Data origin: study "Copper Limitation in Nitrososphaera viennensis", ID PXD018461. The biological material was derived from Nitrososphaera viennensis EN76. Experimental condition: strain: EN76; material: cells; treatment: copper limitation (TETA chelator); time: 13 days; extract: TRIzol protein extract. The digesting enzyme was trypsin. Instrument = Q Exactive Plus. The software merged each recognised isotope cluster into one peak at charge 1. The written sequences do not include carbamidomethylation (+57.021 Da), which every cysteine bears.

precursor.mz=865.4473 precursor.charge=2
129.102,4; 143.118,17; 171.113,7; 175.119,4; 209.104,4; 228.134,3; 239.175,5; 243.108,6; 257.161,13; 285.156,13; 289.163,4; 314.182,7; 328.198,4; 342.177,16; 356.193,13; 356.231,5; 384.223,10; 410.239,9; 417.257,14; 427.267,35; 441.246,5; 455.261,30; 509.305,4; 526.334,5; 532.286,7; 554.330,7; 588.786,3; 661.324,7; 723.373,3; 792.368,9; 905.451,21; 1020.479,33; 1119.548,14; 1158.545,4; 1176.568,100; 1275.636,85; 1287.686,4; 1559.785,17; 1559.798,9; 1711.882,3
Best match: AVGGGIVGVDLMEDKNR [99%]
Modified residues: none
Molecular formula: C72H124N22O25S
Calculated monoisotopic mass: 1728.8829 Da
Mass error: -1.6 ppm
Share of listed intensity explained: 84%
Bonds covered: 15 of 16
Source protein: Lysine biosynthesis enzyme (lysX2, A0A060HKA9)
Precursor neutral mass: 1728.880 Da
Order taken from the database: A1-V2
Annotation: 175.119 is y1; 289.163 is y2; 417.257 is y3; 532.286 is y4; 661.324 is y5; 792.368 is y6; 905.451 is y7; 1020.479 is y8; 1119.548 is y9; 1176.568 is y10; 588.786 is y10^2; 1275.636 is y11; 723.373 is y13^2; 1559.785 is y15; 171.113 is b2; 228.134 is b3; 285.156 is b4; 342.177 is b5; 455.261 is b6; 554.330 is b7; 143.118 is a2; 257.161 is a4; 314.182 is a5; 427.267 is a6; 526.334 is a7